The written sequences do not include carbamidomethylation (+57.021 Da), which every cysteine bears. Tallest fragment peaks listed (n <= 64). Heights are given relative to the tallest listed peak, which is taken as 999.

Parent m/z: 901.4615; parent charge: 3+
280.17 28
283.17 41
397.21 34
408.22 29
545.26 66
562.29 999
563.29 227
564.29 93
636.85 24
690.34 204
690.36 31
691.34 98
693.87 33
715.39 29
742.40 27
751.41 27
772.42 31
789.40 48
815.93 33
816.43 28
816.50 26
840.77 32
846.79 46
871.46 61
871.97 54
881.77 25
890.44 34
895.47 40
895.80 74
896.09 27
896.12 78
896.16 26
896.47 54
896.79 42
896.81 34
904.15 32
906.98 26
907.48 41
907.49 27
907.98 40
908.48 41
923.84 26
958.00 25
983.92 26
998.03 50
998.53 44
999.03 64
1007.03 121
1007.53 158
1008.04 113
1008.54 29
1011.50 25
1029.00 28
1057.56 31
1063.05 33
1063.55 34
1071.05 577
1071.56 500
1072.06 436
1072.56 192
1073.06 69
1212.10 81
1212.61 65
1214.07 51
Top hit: KQVMEEKLNATNIELATVQPGQNF
Confidence in the match: very likely, 90%
Modified residues: none
Calculated mass: 2701.3745 Da
Precursor mass error: -4.4 ppm
Share of listed intensity explained: 45%
Backbone bonds with an ion: 8 of 23
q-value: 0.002
Protein: Proteasome subunit alpha type-5 (PSMA5, P28066)
Neutral mass: 2701.363 Da
Assignments: 280.17 = y2; 408.22 = y3; 562.29 = y5; 690.34 = y6; 789.40 = y7; 890.44 = y8; 693.87 = b12^2; 871.46 = b15^2; 1007.53 = b18^2; 1071.05 = b19^2; 1212.10 = b22^2; 545.26 = y5-NH3; 772.42 = y7-NH3; 1057.56 = y10-NH3; 563.29 = y5 13C

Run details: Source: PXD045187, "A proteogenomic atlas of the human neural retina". The sample under study is from Homo sapiens. Proteogenomic atlas of the healthy human neural retina, combining long-read RNA sequencing, whole-genome sequencing and shotgun proteomics to find novel transcript and protein isoforms. Neural retina from three donors without visual impairment was digested with several proteases to maximise coverage and searched against a custom database of predicted novel open reading frames. Experimental condition: material: neural retina; clinical group: healthy (no visual impairment). Proteins were subjected to digestion with chymotrypsin. The peptides were measured on timsTOF Pro 2. Expect fragment mass errors of up to 0.5 m/z.